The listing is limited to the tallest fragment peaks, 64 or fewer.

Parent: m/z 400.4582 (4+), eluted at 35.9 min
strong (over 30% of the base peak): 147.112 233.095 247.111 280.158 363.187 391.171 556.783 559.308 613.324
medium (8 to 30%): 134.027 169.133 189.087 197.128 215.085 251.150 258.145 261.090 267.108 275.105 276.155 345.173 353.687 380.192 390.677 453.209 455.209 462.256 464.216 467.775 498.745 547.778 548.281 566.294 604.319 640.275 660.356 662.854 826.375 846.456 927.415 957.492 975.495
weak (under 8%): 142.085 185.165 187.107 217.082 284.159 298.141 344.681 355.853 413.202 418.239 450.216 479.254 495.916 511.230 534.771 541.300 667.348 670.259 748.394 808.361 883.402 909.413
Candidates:
1. LC(+58.01)VLHEK(+58.01)TPVSEK, probability 75%
Observed mass: 1597.804 Da
Peaks accounted for:
y1	147.11
int PV-CO	169.13
int VS	187.11
int SE-CO	189.09
int PV	197.13
int SE	217.08
int C(+58.01)V-CO	233.10
a2	247.11
int LH	251.15
y2-H2O	258.15
int C(+58.01)V	261.09
int HE	267.11
b2	275.11
y2	276.16
y5(2+)	280.16
int PVS	284.16
y3-H2O	345.17
y3	363.19
int LHE	380.19
int PVSE	413.20
int HEK(+58.01)	453.21
y4	462.26
y12(3+)	495.92
int C(+58.01)VLH	511.23
y5-H2O	541.30
y9-H2O(2+)	547.78
y9(2+)	556.78
y5	559.31
int LHEK(+58.01)	566.29
y10-H2O(2+)	604.32
y10(2+)	613.32
y6	660.36
y11(2+)	662.85
y7	846.46
y8-H2O	957.49
y8	975.50

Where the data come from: Sampled organism(s): Homo sapiens. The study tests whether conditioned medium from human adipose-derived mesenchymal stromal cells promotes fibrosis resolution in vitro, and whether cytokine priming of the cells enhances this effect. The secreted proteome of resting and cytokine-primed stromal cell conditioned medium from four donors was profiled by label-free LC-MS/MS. The sample: strain: adipose-derived mesenchymal stromal cells; material: conditioned medium; treatment: none (resting); extract: proteins retained on 3 kDa filter. Proteins were subjected to digestion with trypsin. MS/MS acquired on Orbitrap Fusion.